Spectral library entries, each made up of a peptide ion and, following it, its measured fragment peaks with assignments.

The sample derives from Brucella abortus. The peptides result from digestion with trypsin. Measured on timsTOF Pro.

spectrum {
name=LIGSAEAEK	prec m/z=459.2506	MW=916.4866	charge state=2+
Ion m/z, Relative %, Ion
223.16, 9, 
258.15, 15, y2-H2O
261.09, 7, 
272.14, 12, 
276.10, 10, 
278.15, 10, 
282.11, 8, 
289.11, 13, 
301.15, 9, 
316.19, 8, 
336.14, 13, 
338.17, 7, 
338.20, 8, 
346.12, 8, 
347.19, 14, y3
348.07, 7, 
371.17, 6, 
377.20, 8, 
379.18, 7, 
389.19, 11, 
396.22, 8, 
401.22, 10, 
411.16, 7, 
416.25, 7, 
417.18, 6, 
417.23, 6, 
425.14, 10, 
428.19, 6, 
439.25, 6, 
440.27, 7, 
450.75, 10, 
453.20, 6, 
474.26, 8, 
477.20, 7, 
478.25, 7, 
503.29, 6, 
516.31, 6, 
529.26, 8, y5-H2O
530.28, 5, 
531.30, 8, 
543.31, 6, 
547.27, 11, y5
563.31, 8, 
573.34, 10, 
573.80, 10, 
578.21, 6, 
578.36, 8, 
583.39, 7, 
617.34, 11, 
620.39, 5, 
634.31, 19, y6
664.34, 9, 
675.29, 6, 
679.22, 8, 
680.35, 7, 
687.37, 16, 
691.33, 100, y7
704.36, 55, 
705.39, 6, 
739.21, 6, 
803.40, 6, 
804.41, 17, y8
815.45, 7, 
818.43, 12, 
}
Confidence: 0.99